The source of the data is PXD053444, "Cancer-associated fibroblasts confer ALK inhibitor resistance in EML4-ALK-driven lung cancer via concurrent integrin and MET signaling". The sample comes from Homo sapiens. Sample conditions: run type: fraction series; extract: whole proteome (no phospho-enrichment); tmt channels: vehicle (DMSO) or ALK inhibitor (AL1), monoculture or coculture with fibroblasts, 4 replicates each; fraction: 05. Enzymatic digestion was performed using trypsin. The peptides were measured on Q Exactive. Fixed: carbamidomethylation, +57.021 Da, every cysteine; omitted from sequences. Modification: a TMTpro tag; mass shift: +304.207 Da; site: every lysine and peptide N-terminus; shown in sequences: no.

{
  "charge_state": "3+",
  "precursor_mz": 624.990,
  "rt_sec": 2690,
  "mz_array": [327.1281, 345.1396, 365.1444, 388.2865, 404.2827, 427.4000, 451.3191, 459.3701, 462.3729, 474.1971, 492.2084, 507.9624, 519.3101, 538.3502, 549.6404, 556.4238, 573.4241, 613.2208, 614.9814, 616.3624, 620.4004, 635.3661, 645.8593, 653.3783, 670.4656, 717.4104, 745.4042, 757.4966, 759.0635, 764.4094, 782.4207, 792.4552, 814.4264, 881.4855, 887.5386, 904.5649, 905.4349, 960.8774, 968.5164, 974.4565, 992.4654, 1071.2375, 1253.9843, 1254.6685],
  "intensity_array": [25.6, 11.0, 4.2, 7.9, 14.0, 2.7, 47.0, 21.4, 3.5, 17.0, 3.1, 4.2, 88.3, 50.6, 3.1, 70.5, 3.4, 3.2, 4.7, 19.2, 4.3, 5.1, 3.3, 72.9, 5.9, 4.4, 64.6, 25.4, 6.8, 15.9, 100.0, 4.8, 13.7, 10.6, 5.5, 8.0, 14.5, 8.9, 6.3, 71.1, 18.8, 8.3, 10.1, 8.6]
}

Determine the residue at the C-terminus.
It is lysine (K).

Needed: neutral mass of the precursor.
It is 1871.948 Da, since (m/z − 1.00728) × 3 gives that value.

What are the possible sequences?
VDPECSVEDSK
Certainty: high, 99%
Also possible: nothing close

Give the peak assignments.
  404.28 b1
  451.32 y1
  519.31 b2
  538.35 y2
  616.36 b3
  635.37 y3-H2O
  653.38 y3
  717.41 a4
  745.40 b4
  764.41 y4-H2O
  782.42 y4
  881.49 y5
  905.43 b5
  968.52 y6
  974.46 b6-H2O
  992.47 b6

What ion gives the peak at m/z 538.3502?
The identity of the m/z 538.3502 peak is y2: the last 2 residues (SK), charge 1+.